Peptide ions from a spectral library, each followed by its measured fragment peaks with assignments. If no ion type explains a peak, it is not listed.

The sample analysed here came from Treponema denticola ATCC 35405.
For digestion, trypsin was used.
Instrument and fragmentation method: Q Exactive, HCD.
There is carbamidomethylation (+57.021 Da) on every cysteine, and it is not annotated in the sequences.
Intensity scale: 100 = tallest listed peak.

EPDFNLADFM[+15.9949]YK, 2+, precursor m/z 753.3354
120.08(100)(F immonium) 129.10(28)(y1-18) 130.09(13)(y1-17) 136.08(23)(Y immonium) 147.11(21)(y1) 185.09(8)(internal-PD-28)
199.11(9)(a2) 200.14(8)(internal-NL-28) 209.09(75)(b2-18) 213.09(16)(internal-PD) 228.13(10)(internal-NL) 235.11(69)(internal-DF-28)
262.12(10)(internal-FN) 263.10(17)(internal-DF) 310.18(32)(y2) 324.12(51)(b3-18) 334.14(12)(internal-ADF) 377.15(10)(internal-DFN)
393.21(20)(y3-64) 457.21(16)(y3) 540.29(24)(y4-64) 585.23(8)(b5-18) 604.28(16)(y4) 655.31(17)(y5-64)
698.32(9)(b6-18) 719.31(11)(y5) 726.35(30)(y6-64) 790.34(14)(y6) 839.43(16)(y7-64) 953.47(10)(y8-64)
Match confidence: 99%